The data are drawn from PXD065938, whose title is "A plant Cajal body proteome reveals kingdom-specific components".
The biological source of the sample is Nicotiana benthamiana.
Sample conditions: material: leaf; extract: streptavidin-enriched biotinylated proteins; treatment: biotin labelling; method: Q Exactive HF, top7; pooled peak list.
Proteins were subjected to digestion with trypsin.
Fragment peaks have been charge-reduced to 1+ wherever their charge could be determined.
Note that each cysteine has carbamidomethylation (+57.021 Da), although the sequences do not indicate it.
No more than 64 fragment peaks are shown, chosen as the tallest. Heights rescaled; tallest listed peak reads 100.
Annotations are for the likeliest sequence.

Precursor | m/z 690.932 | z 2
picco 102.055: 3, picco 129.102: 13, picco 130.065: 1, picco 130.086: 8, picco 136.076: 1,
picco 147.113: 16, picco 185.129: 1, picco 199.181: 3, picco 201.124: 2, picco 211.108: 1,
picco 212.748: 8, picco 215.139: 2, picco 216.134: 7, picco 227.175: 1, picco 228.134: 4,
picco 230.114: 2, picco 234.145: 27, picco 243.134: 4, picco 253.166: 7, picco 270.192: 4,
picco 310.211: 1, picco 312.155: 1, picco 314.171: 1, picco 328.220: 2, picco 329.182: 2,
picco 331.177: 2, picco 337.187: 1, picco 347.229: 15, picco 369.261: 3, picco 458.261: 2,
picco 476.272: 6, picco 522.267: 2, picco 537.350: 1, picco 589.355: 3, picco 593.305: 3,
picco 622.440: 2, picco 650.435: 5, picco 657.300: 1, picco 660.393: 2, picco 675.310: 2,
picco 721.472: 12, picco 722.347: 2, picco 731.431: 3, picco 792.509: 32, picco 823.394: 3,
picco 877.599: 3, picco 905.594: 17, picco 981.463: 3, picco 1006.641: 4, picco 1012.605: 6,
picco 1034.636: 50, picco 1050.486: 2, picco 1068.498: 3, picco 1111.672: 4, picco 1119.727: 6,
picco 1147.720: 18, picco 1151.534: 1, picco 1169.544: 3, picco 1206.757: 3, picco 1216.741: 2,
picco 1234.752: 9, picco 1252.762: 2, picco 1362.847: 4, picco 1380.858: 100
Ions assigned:
102.055,imm. E
129.102,y1-H2O
130.086,y1-NH3
147.113,y1
185.129,internal-AI
201.124,internal-LS
215.139,internal-LE-CO
216.134,y2-H2O
234.145,y2
243.134,internal-LE
253.166,b2-NH3
270.192,b2
314.171,internal-ALE
347.229,y3
369.261,b3
458.261,y4-H2O
476.272,y4
537.350,b5
589.355,y5
622.440,a6
650.435,b6
660.393,y6
721.472,b7
731.431,y7
792.509,b8
877.599,a9
905.594,b9
1006.641,a10
1012.605,y10
1034.636,b10
1111.672,y11
1119.727,a11
1147.720,b11
1206.757,a12
1216.741,b12-H2O
1234.752,b12
1380.858,precursor
Best match: LRVPAIAALELSK, almost certain
Modified residues: none | Chemical formula: C63H113N17O17 | Calculated mass: 1379.8500 Da | Cleavages seen: 10 of 12 | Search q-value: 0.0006 | Order not shown by the fragments: L1-R2, P4-A5